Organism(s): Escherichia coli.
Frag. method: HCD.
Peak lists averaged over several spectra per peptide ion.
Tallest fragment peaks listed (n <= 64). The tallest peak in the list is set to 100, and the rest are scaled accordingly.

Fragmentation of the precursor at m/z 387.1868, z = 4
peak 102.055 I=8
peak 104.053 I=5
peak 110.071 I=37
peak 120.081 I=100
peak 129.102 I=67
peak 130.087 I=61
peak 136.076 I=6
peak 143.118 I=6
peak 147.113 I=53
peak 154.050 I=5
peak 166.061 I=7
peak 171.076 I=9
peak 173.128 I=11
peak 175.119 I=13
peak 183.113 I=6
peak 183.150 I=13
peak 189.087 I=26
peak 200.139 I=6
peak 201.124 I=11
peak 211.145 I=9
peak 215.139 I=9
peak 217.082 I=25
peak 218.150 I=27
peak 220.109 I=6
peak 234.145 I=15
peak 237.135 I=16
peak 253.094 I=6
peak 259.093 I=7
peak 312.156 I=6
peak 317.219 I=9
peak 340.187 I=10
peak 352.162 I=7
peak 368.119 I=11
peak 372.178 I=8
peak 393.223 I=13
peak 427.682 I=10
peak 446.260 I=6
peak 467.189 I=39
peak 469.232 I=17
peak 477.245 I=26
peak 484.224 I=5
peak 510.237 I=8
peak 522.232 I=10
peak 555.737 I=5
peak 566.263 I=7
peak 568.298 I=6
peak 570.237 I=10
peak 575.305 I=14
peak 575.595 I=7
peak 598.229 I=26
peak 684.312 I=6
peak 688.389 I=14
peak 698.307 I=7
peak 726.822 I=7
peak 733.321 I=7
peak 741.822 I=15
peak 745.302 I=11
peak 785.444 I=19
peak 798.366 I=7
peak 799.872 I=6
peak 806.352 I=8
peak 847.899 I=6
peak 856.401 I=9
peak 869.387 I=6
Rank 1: VHDDM[+15.9949]FPLEEVAK [high]
PTMs: oxidation on M5 | Chemical formula: C68H104N16O23S | Calculated mass: 1544.7181 Da | Share of listed intensity explained: 62% | Bond coverage: 10 of 12 | Protein match: Exodeoxyribonuclease III (xthA, P09030) | Residues: 37-49 | Taxon: Escherichia coli | Order not fixed by the main ion series: V1-H2, M5-F6
Ions assigned: y1 147.11, y2 218.15, y3 317.22, y4 446.26, y5 575.31, y6 688.39, y7 785.44, y7^2 393.22, b2 237.14, b3 352.16, b4 467.19, y1-18 129.10, y1-17 130.09, y2-18 200.14, y2-17 201.12, int. PL-28 183.15, int. PL 211.15, int. HD 253.09, int. EE 259.09, int. PLE 340.19, int. HDD 368.12, int. LEE 372.18, int. PLEE 469.23, int. PLEEV 568.30, immonium E 102.06, immonium M 104.05, immonium H 110.07, immonium F 120.08